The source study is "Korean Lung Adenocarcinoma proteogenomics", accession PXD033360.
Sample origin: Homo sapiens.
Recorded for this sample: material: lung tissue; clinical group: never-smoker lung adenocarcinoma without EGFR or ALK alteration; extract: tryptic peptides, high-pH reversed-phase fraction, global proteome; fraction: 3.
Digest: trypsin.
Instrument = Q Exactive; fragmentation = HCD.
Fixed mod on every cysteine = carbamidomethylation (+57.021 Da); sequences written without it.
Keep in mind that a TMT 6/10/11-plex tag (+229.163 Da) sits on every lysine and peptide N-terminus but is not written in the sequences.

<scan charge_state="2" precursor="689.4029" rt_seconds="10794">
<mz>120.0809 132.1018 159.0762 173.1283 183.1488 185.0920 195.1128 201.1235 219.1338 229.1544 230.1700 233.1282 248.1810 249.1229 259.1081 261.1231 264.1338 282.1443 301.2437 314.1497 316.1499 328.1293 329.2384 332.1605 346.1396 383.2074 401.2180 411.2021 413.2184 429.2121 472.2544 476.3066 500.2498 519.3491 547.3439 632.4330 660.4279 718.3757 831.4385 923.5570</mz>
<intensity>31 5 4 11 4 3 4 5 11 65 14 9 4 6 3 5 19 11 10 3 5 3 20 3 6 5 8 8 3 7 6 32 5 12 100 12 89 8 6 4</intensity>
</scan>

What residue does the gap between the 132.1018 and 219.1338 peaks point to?
The step is 87.0320; serine (S) has residue mass 87.0320 and matches it.

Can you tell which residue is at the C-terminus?
Leucine or isoleucine (L/I)

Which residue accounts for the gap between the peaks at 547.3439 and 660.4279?
With a residue mass of 113.0841, leucine or isoleucine (L/I) matches the gap of 113.0840.

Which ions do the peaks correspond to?
132.1018 is y_1, 219.1338 is y_2, 718.3757 is y_7, 329.2384 is b_1, 476.3066 is b_2, 547.3439 is b_3, 660.4279 is b_4, 201.1235 is y_2-H2O, 923.5570 is b_7-H2O, 301.2437 is a_1, 519.3491 is a_3, 632.4330 is a_4, 159.0762 is int AS, 185.0920 is int PS, 195.1128 is int PP, 264.1338 is int PPS-H2O, 282.1443 is int PPS, 314.1497 is int PSF-H2O, 332.1605 is int PSF, 429.2121 is int PPSF, 500.2498 is int PPSFA, 120.0809 is imm(F), 230.1700 is tag ion

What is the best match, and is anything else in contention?
* VFAIPPSFASI: almost certain, 99%

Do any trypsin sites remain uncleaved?
No site was missed.

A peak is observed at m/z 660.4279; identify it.
The peak at m/z 660.4279 comes from b_4, that is, the first 4 residues (VFAI), charge 1+.

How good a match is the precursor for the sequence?
The calculated m/z is 689.4026, so the error is +0.4 ppm.